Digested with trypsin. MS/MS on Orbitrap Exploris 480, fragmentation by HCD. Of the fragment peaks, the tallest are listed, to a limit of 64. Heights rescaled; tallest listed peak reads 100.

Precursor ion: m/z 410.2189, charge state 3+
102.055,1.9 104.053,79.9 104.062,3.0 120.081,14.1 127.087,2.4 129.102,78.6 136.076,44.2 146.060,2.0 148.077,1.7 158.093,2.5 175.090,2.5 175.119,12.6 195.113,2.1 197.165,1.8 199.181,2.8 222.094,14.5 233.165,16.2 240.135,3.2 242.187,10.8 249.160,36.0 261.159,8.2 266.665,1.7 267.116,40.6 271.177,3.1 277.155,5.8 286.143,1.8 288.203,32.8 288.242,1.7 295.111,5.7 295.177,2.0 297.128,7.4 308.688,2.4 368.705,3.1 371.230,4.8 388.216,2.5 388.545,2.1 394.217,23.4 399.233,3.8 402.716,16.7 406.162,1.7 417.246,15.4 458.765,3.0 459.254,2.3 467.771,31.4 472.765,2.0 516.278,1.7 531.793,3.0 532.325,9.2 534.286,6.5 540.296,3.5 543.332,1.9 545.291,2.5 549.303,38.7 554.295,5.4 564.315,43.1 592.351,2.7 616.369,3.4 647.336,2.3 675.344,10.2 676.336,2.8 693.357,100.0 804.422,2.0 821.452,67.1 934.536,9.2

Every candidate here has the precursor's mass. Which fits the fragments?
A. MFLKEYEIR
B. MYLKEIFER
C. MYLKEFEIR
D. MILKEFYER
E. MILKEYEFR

C - MYLKEFEIR. Matched b and y ion counts: 4 for A, 8 for B, 10 for C, 2 for D and 2 for E.

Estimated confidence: confident
Annotated peaks:
imm(E): 102.055
imm(M): 104.053
imm(F): 120.081
imm(Y): 136.076
y1-NH3: 158.093
y1: 175.119
internal LK: 242.187
internal YL-CO: 249.160
a2: 267.116
y2-NH3: 271.177
internal YL: 277.155
y2: 288.203
b2: 295.111
internal LKE: 371.230
y3-H2O: 399.233
y6-NH3²⁺: 402.716
internal EFE: 406.162
y3: 417.246
y7-H2O²⁺: 458.765
y7-NH3²⁺: 459.254
y7²⁺: 467.771
y8-H2O²⁺: 540.296
y8²⁺: 549.303
y4: 564.315
y5-H2O: 675.344
y5-NH3: 676.336
y5: 693.357
y6-NH3: 804.422
y6: 821.452
y7: 934.536